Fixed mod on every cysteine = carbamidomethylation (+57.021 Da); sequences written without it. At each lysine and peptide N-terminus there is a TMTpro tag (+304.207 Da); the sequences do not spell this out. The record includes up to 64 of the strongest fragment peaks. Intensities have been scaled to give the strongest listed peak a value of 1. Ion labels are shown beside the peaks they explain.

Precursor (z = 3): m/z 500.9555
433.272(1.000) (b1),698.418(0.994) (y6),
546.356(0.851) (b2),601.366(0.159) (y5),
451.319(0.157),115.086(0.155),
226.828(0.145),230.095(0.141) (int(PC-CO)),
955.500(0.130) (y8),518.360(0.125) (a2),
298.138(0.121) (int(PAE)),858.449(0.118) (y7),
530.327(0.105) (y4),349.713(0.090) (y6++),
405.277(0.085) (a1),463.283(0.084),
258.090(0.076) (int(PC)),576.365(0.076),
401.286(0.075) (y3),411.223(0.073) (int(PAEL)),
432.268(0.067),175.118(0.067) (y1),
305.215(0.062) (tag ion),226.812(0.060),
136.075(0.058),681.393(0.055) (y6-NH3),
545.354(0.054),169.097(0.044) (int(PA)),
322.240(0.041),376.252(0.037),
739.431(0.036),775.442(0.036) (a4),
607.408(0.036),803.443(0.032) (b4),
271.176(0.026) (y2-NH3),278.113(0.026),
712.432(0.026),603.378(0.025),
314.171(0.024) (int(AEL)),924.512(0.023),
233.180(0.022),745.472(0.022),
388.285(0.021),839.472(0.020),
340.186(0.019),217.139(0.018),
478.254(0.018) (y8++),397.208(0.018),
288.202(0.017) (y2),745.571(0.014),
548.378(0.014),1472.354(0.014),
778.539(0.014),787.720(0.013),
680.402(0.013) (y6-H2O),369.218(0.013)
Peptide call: QLPCPAELLR
P(correct): 0.99
Molecular formula: C60[13C]7H114N16[15N]2O18S
Bonds covered: 9 of 9
Measured neutral mass: 1499.845 Da

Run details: Digestion protease: trypsin. Data acquired on Orbitrap Fusion Lumos.